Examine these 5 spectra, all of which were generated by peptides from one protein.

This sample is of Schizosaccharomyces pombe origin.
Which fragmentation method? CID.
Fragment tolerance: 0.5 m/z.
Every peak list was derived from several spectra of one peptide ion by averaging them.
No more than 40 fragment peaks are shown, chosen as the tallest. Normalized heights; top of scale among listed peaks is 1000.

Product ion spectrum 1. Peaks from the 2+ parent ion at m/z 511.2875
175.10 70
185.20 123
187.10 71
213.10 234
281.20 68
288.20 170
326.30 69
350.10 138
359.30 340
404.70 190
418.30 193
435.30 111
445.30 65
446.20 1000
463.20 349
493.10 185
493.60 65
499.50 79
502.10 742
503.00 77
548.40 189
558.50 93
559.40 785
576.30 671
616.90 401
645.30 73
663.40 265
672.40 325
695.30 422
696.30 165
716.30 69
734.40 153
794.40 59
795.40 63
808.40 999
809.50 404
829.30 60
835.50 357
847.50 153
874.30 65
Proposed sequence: GEYLLSALR (very high)
Annotated peaks:
  446.20 y4
  559.40 y5
  502.10 precursor-H2O++
  576.30 b5
  835.50 y7
  463.20 b4
  359.30 y3
  672.40 y6
  663.40 b6
  418.30 y7++
  288.20 y2
  847.50 b8
  734.40 b7
  350.10 b3
  645.30 b6-H2O
  187.10 b2
  175.10 y1
  716.30 b7-H2O
  445.30 b4-H2O
  829.30 b8-H2O

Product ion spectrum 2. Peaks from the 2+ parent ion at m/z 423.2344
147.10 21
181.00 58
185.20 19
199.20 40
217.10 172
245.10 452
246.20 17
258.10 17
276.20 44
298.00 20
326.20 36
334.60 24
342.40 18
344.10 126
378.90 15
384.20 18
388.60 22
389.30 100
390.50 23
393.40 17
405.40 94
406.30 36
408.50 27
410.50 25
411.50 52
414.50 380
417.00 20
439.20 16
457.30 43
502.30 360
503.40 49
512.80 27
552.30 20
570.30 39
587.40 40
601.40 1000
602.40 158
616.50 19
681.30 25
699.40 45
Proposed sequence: DEVLLEK (very high)
Annotated peaks:
  601.40 y5
  245.10 b2
  414.50 precursor-H2O++
  502.30 y4
  217.10 a2
  602.40 y5 iso1
  344.10 b3
  389.30 y3
  503.40 y4 iso1
  699.40 b6
  276.20 y2
  457.30 b4
  570.30 b5
  326.20 b3-H2O
  681.30 b6-H2O
  147.10 y1
  552.30 b5-H2O
  439.20 b4-H2O

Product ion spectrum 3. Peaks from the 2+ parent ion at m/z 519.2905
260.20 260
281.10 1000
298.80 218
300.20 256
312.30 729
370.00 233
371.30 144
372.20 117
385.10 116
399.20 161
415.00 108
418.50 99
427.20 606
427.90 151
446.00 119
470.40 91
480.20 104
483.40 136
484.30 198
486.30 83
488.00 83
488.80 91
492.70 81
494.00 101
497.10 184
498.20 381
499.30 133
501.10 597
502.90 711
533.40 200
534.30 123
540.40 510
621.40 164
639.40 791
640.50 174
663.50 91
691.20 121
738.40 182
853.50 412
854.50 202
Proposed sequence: AIDVVLDHR (very high)
Annotated peaks:
  639.40 y5
  312.30 y2
  427.20 y3
  540.40 y4
  853.50 y7
  498.20 b5
  300.20 b3
  370.00 y6++
  854.50 y7 iso1
  738.40 y6
  640.50 y5 iso1
  621.40 y5-H2O
  399.20 b4
  499.30 b5 iso1

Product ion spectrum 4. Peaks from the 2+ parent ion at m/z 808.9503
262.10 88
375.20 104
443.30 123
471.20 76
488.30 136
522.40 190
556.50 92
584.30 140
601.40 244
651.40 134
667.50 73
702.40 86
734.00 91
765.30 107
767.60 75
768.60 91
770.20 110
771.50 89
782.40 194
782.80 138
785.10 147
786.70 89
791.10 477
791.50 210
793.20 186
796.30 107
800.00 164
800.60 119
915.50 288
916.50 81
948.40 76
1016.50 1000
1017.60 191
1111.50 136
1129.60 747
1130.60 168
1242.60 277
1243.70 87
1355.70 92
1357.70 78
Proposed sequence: FNLLLTTYEYVLK (very high)
Annotated peaks:
  1016.50 y8
  1129.60 y9
  915.50 y7
  1242.60 y10
  601.40 b5
  1017.60 y8 iso1
  522.40 y4
  1130.60 y9 iso1
  800.00 precursor-H2O++
  584.30 b5-NH3
  488.30 b4
  651.40 y5
  375.20 b3
  556.50 y9-H2O++
  1355.70 y11
  262.10 b2
  1243.70 y10 iso1
  702.40 b6
  916.50 y7 iso1
  1357.70 b11
  471.20 b4-NH3
  948.40 b8-H2O

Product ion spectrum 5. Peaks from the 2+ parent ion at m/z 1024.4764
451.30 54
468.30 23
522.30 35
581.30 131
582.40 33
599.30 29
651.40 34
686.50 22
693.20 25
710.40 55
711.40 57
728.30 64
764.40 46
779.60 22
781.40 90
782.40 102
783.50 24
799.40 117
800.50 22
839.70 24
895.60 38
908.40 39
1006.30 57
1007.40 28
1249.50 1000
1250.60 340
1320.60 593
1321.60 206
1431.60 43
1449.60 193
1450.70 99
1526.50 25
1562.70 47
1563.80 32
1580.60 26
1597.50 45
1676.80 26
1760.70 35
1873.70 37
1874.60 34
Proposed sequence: EEINLEAPDEEQEAYIR (very high)
Annotated peaks:
  1249.50 y10
  1320.60 y11
  1250.60 y10 iso1
  1321.60 y11 iso1
  1449.60 y12
  581.30 b5-H2O
  799.40 b7
  782.40 b7-NH3
  1450.70 y12 iso1
  781.40 b7-H2O
  728.30 b6
  711.40 b6-NH3
  710.40 b6-H2O
  451.30 y3
  1562.70 y13
  1597.50 b14
  1431.60 y12-H2O
  908.40 y7
  895.60 y15++
  1873.70 b16
  1760.70 b15
  522.30 y4
  1874.60 b16 iso1
  651.40 y5
  582.40 b5-H2O iso1
  1563.80 y13 iso1
  599.30 b5
  1676.80 y14
  1580.60 b14-NH3
  1526.50 b13
  783.50 b7-NH3 iso1
  468.30 b4-H2O
  800.50 b7 iso1

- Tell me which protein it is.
  Chromodomain helicase hrp3 (hrp3, O14139).

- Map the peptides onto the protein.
  AIDVVLDHR (192-200), FNLLLTTYEYVLK (480-492), EEINLEAPDEEQEAYIR (563-579), DEVLLEK (992-998), GEYLLSALR (1191-1199).

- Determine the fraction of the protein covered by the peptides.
  55 of 1388 amino acid residues (4%).